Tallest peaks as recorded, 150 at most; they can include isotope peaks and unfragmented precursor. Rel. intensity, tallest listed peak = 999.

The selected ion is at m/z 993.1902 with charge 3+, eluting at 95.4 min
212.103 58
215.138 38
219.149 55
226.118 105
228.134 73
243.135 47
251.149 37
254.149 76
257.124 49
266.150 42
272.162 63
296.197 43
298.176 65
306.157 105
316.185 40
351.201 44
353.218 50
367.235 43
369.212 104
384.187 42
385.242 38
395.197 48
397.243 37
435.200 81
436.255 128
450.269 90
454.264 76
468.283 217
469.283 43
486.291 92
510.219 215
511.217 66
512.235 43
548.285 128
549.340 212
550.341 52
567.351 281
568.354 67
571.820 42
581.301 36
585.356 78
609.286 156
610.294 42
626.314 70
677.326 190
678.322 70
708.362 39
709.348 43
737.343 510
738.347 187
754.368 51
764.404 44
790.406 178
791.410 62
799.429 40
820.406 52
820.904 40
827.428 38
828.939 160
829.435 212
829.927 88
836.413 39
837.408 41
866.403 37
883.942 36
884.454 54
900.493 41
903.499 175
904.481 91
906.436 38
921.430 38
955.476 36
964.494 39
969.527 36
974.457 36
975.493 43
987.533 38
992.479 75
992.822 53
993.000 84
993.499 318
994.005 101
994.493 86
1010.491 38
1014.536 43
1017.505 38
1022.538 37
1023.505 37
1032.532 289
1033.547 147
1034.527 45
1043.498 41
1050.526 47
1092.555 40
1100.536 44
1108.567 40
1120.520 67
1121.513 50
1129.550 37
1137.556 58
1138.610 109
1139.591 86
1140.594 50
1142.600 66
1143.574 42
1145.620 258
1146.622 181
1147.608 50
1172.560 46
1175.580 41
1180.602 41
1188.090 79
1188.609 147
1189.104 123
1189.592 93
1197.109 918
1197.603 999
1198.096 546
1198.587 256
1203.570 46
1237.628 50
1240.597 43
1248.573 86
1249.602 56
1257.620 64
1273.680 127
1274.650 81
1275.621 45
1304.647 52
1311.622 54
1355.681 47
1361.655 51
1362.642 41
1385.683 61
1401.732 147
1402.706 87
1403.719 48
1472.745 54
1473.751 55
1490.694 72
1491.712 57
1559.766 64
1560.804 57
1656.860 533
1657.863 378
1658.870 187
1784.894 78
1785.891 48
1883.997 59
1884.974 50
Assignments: [(306.16, "y(2)"), (435.20, "y(3)"), (548.29, "y(4)"), (677.33, "y(5)"), (790.41, "y(6)"), (903.50, "y(7)"), (1032.53, "y(8)"), (1145.62, "y(9)"), (1273.68, "y(10)"), (1401.73, "y(11)"), (1472.75, "y(12)"), (1656.86, "y(14)"), (828.94, "y(14)^2"), (1784.89, "y(15)"), (1884.00, "y(16)"), (1197.11, "y(21)^2"), (272.16, "b(3)"), (385.24, "b(4)"), (486.29, "b(5)"), (585.36, "b(6)"), (1014.54, "y(8)-18"), (820.41, "y(14)-17^2"), (883.94, "y(15)-18^2"), (884.45, "y(15)-17^2"), (1139.59, "y(20)-18^2"), (1188.09, "y(21)-18^2"), (1188.61, "y(21)-17^2"), (1237.63, "y(22)-18^2"), (254.15, "b(3)-18"), (367.24, "b(4)-18"), (468.28, "b(5)-18"), (567.35, "b(6)-18"), (1304.65, "b(13)-17"), (1559.77, "b(16)-17"), (215.14, "int(TL)"), (226.12, "int(QP)"), (228.13, "int(VQ)"), (243.14, "int(LE)"), (257.12, "int(QQ)"), (266.15, "int(PPA)"), (298.18, "int(TVP)"), (316.19, "int(TLT)"), (384.19, "int(QPSA)"), (510.22, "int(PPAED)"), (512.24, "int(PAEDV)"), (609.29, "int(PPAEDV)"), (469.28, "b(5)-18+i"), (568.35, "b(6)-18+i"), (610.29, "int(PPAEDV)+i"), (791.41, "y(6)+i"), (820.90, "y(14)-17^2+i"), (829.44, "y(14)^2+i"), (1146.62, "y(9)+i"), (1189.10, "y(21)-17^2+i"), (1197.60, "y(21)^2+i"), (1198.10, "y(21)^2+2i"), (1473.75, "y(12)+i"), (1657.86, "y(14)+i"), (1658.87, "y(14)+2i"), (1785.89, "y(15)+i")]
Hits:
  VATLTVPPAEDVQPSAQQLELLELEMR - confident
Theoretical neutral mass: 2976.5478 Da | Explained intensity: 59% | Bond coverage: 18 of 26 | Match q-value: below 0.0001 | From protein: Caspase activity and apoptosis inhibitor 1 (Caap1, Q8VDY9) | Position in protein: 313-339 | Species: Mus musculus | Observed mass: 2976.549 Da

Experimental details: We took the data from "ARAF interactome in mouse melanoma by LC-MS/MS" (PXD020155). The sample was taken from Mus musculus. NP40 lysis; anti-ARAF immunoprecipitation with protein-A magnetic beads; on-bead trypsin/LysC digestion; C18 StageTip desalting; nanoLC on a 50 cm C18 column; Q Exactive HF-X, data-dependent top-20 HCD, label-free. Sample details: strain: NRAS-mutated mouse melanoma cells; material: cultured melanoma cells; medium: HAM F-12 with 10% fetal bovine serum; extract: anti-ARAF immunoprecipitation, on-bead tryptic digest. Cleaved with trypsin. Note that the data were acquired on Q Exactive HF-X with HCD fragmentation.